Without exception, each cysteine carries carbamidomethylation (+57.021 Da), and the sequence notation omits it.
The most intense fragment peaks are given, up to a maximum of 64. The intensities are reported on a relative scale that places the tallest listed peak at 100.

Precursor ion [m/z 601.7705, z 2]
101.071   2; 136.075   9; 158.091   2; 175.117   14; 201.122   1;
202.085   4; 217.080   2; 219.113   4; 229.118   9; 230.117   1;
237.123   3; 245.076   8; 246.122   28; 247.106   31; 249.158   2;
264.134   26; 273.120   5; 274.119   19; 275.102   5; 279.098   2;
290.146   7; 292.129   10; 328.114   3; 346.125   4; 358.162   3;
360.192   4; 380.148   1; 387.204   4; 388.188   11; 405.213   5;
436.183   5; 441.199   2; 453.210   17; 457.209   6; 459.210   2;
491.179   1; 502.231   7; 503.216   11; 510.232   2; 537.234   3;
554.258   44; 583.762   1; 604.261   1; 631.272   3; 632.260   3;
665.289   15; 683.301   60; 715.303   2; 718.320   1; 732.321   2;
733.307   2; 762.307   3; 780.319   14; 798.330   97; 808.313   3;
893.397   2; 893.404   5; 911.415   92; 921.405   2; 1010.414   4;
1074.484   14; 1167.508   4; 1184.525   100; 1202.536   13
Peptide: QYLDETYDR
Estimated confidence: confident
Mods: none
Mass error: +1.1 ppm
Bond coverage: 8 of 8
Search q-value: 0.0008
Precursor neutral mass: 1201.526 Da
Peak labels:
101.071   2 <a1+>; 136.075   9 <Imm-Y>; 158.091   2 <y1-NH3+>; 175.117   14 <y1+>; 201.122   1 <internal-LD-CO>;
202.085   4 <?>; 217.080   2 <?>; 219.113   4 <?>; 229.118   9 <internal-LD>; 230.117   1 <?>;
237.123   3 <?>; 245.076   8 <internal-DE>; 246.122   28 <?>; 247.106   31 <?>; 249.158   2 <?>;
264.134   26 <a2+>; 273.120   5 <y2-NH3+>; 274.119   19 <b2-H2O+>; 275.102   5 <b2-NH3+>; 279.098   2 <internal-YD>;
290.146   7 <y2+>; 292.129   10 <b2+>; 328.114   3 <internal-DET-H2O>; 346.125   4 <internal-DET>; 358.162   3 <internal-LDE>;
360.192   4 <?>; 380.148   1 <internal-TYD>; 387.204   4 <b3-H2O+>; 388.188   11 <b3-NH3+>; 405.213   5 <b3+>;
436.183   5 <y3-NH3+>; 441.199   2 <?>; 453.210   17 <y3+>; 457.209   6 <?>; 459.210   2 <internal-LDET>;
491.179   1 <?>; 502.231   7 <b4-H2O+>; 503.216   11 <b4-NH3+>; 510.232   2 <?>; 537.234   3 <y4-NH3+>;
554.258   44 <y4+>; 583.762   1 <?>; 604.261   1 <?>; 631.272   3 <b5-H2O+>; 632.260   3 <b5-NH3+>;
665.289   15 <y5-H2O+>; 683.301   60 <y5+>; 715.303   2 <?>; 718.320   1 <?>; 732.321   2 <b6-H2O+>;
733.307   2 <b6-NH3+>; 762.307   3 <?>; 780.319   14 <y6-H2O+>; 798.330   97 <y6+>; 808.313   3 <?>;
893.397   2 <y7-H2O+>; 893.404   5 <?>; 911.415   92 <y7+>; 921.405   2 <?>; 1010.414   4 <b8-H2O+>;
1074.484   14 <y8+>; 1167.508   4 <?>; 1184.525   100 <?>; 1202.536   13 <parent+>

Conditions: The sample was taken from Schistosoma haematobium. Adult/egg ES from 72 h serum-free Basch culture, tegument by freeze/thaw/vortex, SEA by urea/SDS lysis; OFFGEL fractionation (24 fractions) or in-solution trypsin digest; C18 nanoLC, TripleTOF 5600 DDA (IDA, top 20). Experimental condition: strain: Egyptian strain. The peptides come from proteins digested with trypsin. The instrument in this experiment was TripleTOF 5600.